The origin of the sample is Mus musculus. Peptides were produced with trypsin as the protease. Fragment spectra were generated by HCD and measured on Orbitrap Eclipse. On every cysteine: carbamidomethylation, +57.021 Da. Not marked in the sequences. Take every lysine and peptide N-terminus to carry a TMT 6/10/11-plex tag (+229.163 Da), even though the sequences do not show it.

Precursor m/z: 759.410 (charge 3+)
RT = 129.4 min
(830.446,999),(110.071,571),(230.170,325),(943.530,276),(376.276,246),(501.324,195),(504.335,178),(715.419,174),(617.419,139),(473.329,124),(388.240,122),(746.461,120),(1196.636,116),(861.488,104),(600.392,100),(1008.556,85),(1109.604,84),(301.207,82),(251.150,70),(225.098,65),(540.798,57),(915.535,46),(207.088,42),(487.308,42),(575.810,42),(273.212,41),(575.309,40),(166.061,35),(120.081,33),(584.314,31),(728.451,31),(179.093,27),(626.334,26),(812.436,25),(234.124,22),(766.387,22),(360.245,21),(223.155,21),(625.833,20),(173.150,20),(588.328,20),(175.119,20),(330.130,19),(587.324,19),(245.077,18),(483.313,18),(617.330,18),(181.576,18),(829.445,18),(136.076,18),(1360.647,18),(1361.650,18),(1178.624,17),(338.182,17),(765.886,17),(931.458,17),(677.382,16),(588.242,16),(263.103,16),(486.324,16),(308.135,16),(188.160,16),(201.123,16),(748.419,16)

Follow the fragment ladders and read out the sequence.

Neutral mass 2275.208 Da (precursor m/z 759.410, 3+).

The y-ion series, read from the C-terminus, with a start of 19.018 (water plus a proton):
y1 376.276: +357.258 = K(+229.16)
y2 504.335: +128.059 = Q
y3 617.419: +113.084 = L/I
y4 746.461: +129.042 = E
y5 861.488: +115.027 = D
y6 1008.556: +147.068 = F
y7 1109.604: +101.048 = T
y8 1196.636: +87.032 = S
Between the last y ion and the whole peptide (MH+): 1079.58 = an unassigned stretch

b ions, from the N-terminus, starting at a proton (1.007):
b1 301.207: +300.200 = A with the terminal +229.16
b2 388.240: +87.033 = S
b3 501.324: +113.084 = L/I
b4 600.392: +99.068 = V
b5 715.419: +115.027 = D
b6 830.446: +115.027 = D
b7 943.530: +113.084 = L/I

Across the two ladders, b 943.530 to the complement of y 1196.636: 137.06 = H

The sequence assigned to this spectrum is ASIVDDIHSTFDELQK, and its computed mass is 2275.210 Da. Caveat: nothing in these steps tells L from I.

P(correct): 99%
Assignments:
110.071	immonium H
120.081	immonium F
201.123	SI internal
207.088	HS-H2O internal
223.155	IH-CO internal
225.098	HS internal
230.170	whole tag
245.077	DE internal
251.150	IH internal
263.103	FD internal
273.212	a1+
301.207	b1+
330.130	VDD internal
338.182	IHS internal
360.245	a2+
376.276	y1+
388.240	b2+
473.329	a3+
483.313	b3-H2O+
486.324	y2-H2O+
487.308	y2-NH3+
501.324	b3+
504.335	y2+
540.798	b8++
575.309	b9-H2O++
575.810	b9-H2O++ isotope
584.314	b9++
600.392	b4+
617.419	y3+
625.833	b10-H2O++
626.334	b10-H2O++ isotope
715.419	b5+
728.451	y4-H2O+
746.461	y4+
765.886	b12++
766.387	b12++ isotope
812.436	b6-H2O+
830.446	b6+
861.488	y5+
915.535	a7+
943.530	b7+
1008.556	y6+
1109.604	y7+
1178.624	y8-H2O+
1196.636	y8+